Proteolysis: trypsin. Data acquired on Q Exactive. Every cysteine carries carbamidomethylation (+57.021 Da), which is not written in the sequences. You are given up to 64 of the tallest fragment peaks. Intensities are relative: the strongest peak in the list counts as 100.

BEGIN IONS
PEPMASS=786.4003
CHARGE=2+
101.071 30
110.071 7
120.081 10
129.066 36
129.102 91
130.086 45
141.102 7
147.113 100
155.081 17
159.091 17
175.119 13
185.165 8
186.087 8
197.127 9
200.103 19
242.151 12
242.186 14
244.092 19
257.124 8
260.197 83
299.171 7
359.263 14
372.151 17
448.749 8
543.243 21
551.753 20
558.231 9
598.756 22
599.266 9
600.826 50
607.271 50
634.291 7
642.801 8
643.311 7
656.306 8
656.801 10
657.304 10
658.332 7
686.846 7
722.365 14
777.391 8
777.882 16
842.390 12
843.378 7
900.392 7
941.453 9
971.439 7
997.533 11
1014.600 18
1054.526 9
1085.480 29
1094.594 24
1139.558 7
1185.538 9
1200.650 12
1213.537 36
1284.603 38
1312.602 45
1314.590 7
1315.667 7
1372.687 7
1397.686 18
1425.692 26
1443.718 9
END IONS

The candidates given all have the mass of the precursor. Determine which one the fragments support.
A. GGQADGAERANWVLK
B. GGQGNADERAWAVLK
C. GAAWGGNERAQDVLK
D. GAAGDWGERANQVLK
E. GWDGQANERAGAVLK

Candidate D. Count the b and y ions that match: 9 for A, 8 for B, 14 for C, 25 for D and 10 for E.

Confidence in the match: 0.99
Peaks accounted for:
  101.071 a2
  129.066 b2
  129.102 y1-H2O
  130.086 y1-NH3
  147.113 y1
  159.091 Imm-W
  186.087 int AN
  200.103 b3
  242.186 y2-H2O
  244.092 int AGD
  257.124 b4
  260.197 y2
  359.263 y3
  372.151 b5
  543.243 b11++
  558.231 b6
  598.756 b12-NH3++
  600.826 y10++
  607.271 b12++
  656.801 b13++
  657.304 b13++ iso1
  658.332 y11++
  686.846 y12++
  722.365 y13++
  777.391 precursor-H2O++
  777.882 precursor-NH3++
  900.392 b9
  971.439 b10
  997.533 y9-NH3
  1085.480 b11
  1185.538 a12
  1200.650 y10
  1213.537 b12
  1284.603 a13
  1312.602 b13
  1315.667 y11
  1372.687 y12
  1397.686 a14
  1425.692 b14
  1443.718 y13